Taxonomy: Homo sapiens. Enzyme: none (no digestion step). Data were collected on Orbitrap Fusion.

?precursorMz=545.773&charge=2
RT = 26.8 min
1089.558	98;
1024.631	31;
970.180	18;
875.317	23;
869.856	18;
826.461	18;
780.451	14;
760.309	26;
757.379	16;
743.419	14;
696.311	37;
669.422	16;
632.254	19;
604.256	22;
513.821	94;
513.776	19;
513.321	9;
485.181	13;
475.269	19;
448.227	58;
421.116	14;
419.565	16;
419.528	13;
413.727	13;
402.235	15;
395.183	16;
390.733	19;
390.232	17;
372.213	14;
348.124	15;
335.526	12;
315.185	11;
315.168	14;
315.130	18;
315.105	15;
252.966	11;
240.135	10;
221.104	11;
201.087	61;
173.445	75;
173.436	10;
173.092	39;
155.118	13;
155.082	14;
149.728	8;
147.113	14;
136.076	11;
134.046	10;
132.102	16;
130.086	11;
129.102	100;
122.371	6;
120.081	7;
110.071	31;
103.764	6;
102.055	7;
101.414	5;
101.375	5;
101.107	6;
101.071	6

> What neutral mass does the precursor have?
Mass (neutral) 1089.531 Da, computed as (m/z − 1.00728) × 2.

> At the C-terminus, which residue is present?
Leucine or isoleucine, written L/I.

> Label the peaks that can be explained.
m/z 201.087: b2
m/z 173.092: a2
m/z 696.311: b6-CH4SO
m/z 110.071: imm. H
m/z 760.309: b6
m/z 604.256: a5
m/z 632.254: b5
m/z 513.776: p-CH4SO++
m/z 826.461: y7-CH4SO
m/z 132.102: y1
m/z 348.124: b3
m/z 743.419: y6
m/z 372.213: y6++
m/z 485.181: b4
m/z 120.081: imm. F
m/z 102.055: imm. E
m/z 101.071: imm. Q
m/z 101.107: imm. K

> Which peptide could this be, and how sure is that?
AEM[Oxidation]HFQKAL
Assignment confidence: 99%